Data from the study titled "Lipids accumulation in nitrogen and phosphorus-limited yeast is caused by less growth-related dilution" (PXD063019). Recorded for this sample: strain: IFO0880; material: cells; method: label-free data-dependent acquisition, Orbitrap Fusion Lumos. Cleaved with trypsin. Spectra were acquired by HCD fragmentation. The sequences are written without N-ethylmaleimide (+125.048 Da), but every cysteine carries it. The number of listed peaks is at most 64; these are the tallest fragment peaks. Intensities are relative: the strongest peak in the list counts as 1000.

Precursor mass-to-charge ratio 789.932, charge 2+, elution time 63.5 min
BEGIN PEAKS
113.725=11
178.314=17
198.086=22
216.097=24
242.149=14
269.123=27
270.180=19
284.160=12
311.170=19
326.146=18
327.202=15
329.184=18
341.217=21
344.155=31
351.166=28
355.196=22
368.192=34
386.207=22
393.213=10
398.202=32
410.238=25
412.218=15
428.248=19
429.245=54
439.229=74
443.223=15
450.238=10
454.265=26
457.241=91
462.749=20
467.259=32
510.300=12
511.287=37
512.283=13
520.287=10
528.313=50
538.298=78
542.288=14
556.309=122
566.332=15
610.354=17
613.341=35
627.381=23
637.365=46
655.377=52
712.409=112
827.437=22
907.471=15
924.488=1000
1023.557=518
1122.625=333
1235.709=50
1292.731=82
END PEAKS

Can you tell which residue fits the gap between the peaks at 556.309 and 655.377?
The distance between the peaks is 99.068, which fits the residue mass of valine (V), 99.068.

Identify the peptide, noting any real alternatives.
GASAGLVVPDVGVAGGPR
Confidence in the match: 99%

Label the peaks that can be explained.
mz,ion
613.341,y7
712.409,y8 +V
827.437,y9 +D
924.488,y10 +P
462.749,y10++
512.283,y11++ +V
1235.709,y13 +LV
1292.731,y14 +G
216.097,b3 +GAS
344.155,b5 +AG
457.241,b6 +L
556.309,b7 +V
655.377,b8 +V
1122.625,b13
907.471,y10-NH3
198.086,b3-H2O
269.123,b4-H2O
326.146,b5-H2O
439.229,b6-H2O
538.298,b7-H2O
637.365,b8-H2O
429.245,a6
528.313,a7
627.381,a8
242.149,int AGL
270.180,int GLV
327.202,int VGVA
329.184,int SAGL
341.217,int AGLV

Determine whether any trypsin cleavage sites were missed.
None were missed.

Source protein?
BY PROTMAP: gi|342319977|gb|EGU11922.1| putative Telomere maintenance protein [Rhodotorula glutinis ATCC 204091] (FGENESH: predicted gene_9.99, A0A0K3CJQ7, Rhodotorula toruloides), residues 999 to 1016.

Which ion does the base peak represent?
At m/z 924.488 the ion is y10, which denotes the last 10 residues (PDVGVAGGPR), charge 1+.

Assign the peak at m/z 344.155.
The peak at m/z 344.155 belongs to b5, i.e. the first 5 residues (GASAG), charge 1+.